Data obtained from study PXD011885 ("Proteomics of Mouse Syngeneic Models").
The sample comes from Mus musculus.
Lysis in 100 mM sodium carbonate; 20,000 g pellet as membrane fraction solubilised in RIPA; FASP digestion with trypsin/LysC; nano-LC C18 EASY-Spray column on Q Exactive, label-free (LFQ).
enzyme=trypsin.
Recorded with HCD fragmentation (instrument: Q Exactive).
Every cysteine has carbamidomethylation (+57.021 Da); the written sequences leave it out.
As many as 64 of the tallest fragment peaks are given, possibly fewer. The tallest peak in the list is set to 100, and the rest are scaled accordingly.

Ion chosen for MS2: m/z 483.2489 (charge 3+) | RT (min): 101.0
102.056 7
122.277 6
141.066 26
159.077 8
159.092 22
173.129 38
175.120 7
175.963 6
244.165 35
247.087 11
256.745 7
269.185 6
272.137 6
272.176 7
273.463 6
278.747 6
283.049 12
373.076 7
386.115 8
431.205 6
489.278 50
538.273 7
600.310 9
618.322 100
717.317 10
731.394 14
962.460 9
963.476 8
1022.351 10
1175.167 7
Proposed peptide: SIECNLLESLNR
Certainty: 0.80
Other candidates: SIECNLLESINR [0.10]
Precursor neutral mass: 1446.725 Da
Assignments (best match):
102.056 7 imm E
122.277 6 ?
141.066 26 ?
159.077 8 ?
159.092 22 ?
173.129 38 a2
175.120 7 y1
175.963 6 ?
244.165 35 ?
247.087 11 ?
256.745 7 ?
269.185 6 ?
272.137 6 y2-NH3
272.176 7 ?
273.463 6 ?
278.747 6 ?
283.049 12 ?
373.076 7 ?
386.115 8 ?
431.205 6 ?
489.278 50 y4
538.273 7 ?
600.310 9 y5-H2O
618.322 100 y5
717.317 10 b6
731.394 14 y6
962.460 9 ?
963.476 8 ?
1022.351 10 ?
1175.167 7 ?